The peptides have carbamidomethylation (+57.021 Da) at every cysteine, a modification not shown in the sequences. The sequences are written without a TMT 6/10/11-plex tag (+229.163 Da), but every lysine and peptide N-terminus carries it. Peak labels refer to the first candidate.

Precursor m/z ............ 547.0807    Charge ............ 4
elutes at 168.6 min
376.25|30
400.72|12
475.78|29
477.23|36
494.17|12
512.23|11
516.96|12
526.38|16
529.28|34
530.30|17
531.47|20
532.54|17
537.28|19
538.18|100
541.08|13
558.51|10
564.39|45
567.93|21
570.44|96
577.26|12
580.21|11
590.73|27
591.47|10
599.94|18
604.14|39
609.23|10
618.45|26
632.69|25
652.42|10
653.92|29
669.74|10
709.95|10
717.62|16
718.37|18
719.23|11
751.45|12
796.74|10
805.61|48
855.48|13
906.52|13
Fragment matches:
376.25,y1 +K
477.23,y2 +T
567.93,y8^2
618.45,y9^2 +T
653.92,y10^2 +A
718.37,y11^2 +Q
652.42,b4
751.45,b5 +V
526.38,b8^2 +QAT
599.94,b9^2 +F
805.61,b13^2
Assignment: LVPLVQATFPENAVTK, probability 0.99
Mods: only the fixed ones
Chemical formula: C96[13C]8H171N21[15N]2O27
Monoisotopic mass: 2184.2924 Da
Precursor mass error: +0.6 ppm
Share of listed intensity explained: 29%
Bonds covered: 9 of 15
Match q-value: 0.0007
Organism: Homo sapiens

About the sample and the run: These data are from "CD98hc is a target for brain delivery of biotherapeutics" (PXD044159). Biological source: Homo sapiens. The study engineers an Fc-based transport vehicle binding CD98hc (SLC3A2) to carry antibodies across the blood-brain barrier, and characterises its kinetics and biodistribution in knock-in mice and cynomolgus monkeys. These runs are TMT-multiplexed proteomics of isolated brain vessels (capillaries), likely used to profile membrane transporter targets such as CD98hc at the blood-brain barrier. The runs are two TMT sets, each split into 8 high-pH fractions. The proteins had been digested by trypsin. The instrument was Orbitrap Fusion, and the fragmentation method was CID. Fragment masses are of low resolution, good to about 0.5 m/z.